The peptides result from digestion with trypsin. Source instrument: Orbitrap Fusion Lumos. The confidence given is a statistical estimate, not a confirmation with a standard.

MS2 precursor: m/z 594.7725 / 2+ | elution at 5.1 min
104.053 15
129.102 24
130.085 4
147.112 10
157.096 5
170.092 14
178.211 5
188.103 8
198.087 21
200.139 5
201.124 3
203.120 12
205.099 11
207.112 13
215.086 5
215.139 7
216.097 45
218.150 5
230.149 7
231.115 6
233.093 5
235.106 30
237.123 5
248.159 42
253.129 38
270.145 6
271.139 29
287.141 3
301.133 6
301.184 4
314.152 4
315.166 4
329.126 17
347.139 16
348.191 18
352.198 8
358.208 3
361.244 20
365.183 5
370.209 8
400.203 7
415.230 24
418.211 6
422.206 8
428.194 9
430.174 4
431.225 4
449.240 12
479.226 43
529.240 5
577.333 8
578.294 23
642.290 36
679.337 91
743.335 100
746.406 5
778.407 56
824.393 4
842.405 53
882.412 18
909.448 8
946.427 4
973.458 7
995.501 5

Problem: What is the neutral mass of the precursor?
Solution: 1187.530 Da, which is the difference m/z − 1.00728 multiplied by 2.

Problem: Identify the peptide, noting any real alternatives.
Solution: GGTMVTYGGM(ox)AK
Reliability: confident

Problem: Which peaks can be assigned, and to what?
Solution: 147.112 y1 +K, 218.150 y2 +A, 365.183 y3 +M(ox), 422.206 y4 +G, 479.226 y5 +G, 642.290 y6 +Y, 743.335 y7 +T, 842.405 y8 +V, 216.097 b3 +GGT, 347.139 b4 +M, 129.102 y1-H2O, 130.085 y1-NH3, 200.139 y2-H2O, 201.124 y2-NH3, 301.184 y3-CH4SO, 358.208 y4-CH4SO, 415.230 y5-CH4SO, 578.294 y6-CH4SO, 679.337 y7-CH4SO, 778.407 y8-CH4SO, 824.393 y8-H2O, 909.448 y9-CH4SO, 198.087 b3-H2O, 329.126 b4-H2O, 428.194 b5-H2O, 529.240 b6-H2O, 188.103 a3, 104.053 imm. M